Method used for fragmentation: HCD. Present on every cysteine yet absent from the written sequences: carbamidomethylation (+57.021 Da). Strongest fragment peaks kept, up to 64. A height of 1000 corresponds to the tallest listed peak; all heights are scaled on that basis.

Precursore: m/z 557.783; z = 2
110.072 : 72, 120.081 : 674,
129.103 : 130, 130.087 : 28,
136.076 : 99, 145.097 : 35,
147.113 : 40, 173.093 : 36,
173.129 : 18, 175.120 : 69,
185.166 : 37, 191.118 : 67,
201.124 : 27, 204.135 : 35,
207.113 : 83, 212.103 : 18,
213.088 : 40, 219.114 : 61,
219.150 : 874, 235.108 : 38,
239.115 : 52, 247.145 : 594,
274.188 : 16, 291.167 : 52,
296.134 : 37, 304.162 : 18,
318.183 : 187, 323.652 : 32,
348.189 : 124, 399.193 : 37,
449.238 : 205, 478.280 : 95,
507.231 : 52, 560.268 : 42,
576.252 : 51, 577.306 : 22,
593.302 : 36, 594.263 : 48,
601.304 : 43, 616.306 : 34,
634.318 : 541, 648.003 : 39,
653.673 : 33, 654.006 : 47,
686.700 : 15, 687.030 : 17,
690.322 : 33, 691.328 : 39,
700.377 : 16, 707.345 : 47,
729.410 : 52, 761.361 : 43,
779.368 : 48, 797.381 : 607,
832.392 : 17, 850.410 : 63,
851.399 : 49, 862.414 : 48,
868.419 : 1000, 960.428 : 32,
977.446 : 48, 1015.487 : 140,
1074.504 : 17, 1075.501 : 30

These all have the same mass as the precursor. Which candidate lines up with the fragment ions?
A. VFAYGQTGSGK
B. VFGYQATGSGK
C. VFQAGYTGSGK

Option A: VFAYGQTGSGK. In terms of matched b and y ions, the counts are 12 for A, 9 for B and 8 for C.

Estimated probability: 0.99
Fragment annotation: 868.419 (y9), 219.150 (a2), 120.081 (imm(F)), 797.381 (y8), 247.145 (b2), 634.318 (y7), 449.238 (y5), 318.183 (b3), 1015.487 (y10), 129.103 (y1-H2O), 348.189 (y4), 136.076 (imm(Y)), 207.113 (internal AY-CO), 191.118 (internal FA-CO), 850.410 (y9-H2O), 219.114 (internal FA), 291.167 (y3), 851.399 (y9-NH3), 779.368 (y8-H2O), 560.268 (y6-NH3), 147.113 (y1), 235.108 (internal AY), 399.193 (y8(2+)), 204.135 (y2), 616.306 (y7-H2O), 130.087 (y1-NH3)